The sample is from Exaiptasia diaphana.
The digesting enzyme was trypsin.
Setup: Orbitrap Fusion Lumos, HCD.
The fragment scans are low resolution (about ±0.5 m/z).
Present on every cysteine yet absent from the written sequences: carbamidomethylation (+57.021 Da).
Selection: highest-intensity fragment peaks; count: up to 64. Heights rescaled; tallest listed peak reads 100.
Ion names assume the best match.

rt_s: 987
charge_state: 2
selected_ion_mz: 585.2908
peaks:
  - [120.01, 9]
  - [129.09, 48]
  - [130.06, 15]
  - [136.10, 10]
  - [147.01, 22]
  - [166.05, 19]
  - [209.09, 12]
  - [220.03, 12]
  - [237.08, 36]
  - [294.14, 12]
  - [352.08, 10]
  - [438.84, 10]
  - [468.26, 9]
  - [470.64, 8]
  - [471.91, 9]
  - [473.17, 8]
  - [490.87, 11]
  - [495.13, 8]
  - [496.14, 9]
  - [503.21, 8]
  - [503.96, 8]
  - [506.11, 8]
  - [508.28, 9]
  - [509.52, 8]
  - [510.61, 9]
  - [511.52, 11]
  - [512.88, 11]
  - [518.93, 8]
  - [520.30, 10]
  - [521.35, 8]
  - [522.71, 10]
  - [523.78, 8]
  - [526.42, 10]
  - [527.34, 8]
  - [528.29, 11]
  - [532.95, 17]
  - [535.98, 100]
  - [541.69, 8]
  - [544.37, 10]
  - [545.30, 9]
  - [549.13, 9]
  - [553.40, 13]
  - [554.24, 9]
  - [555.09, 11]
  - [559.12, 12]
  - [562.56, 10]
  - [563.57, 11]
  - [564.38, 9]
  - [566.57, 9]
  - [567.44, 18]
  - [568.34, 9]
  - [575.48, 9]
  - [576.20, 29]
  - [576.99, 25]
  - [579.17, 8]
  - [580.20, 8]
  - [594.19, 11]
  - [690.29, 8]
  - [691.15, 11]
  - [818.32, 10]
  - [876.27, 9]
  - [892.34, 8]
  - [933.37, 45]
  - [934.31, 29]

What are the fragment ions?
120.01 F immonium
129.09 y1-H2O
147.01 y1
209.09 a2
237.08 b2
294.14 y2
352.08 b3
503.21 b9-H2O^2
535.98 y9^2
594.19 b5
690.29 y6
691.15 b6
818.32 y7
876.27 b8
933.37 y8
934.31 y8 13C

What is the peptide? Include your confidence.
* VHDQNPNAFK, 99%

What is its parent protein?
Calponin-homology (CH) domain-containing protein (A0A913Y770), residues 82 to 91; number of other genes with the same peptide: 1.

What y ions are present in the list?
y1, y2, y6, y7, y8 and y9.

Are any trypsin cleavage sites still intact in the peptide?
Missed sites: 0.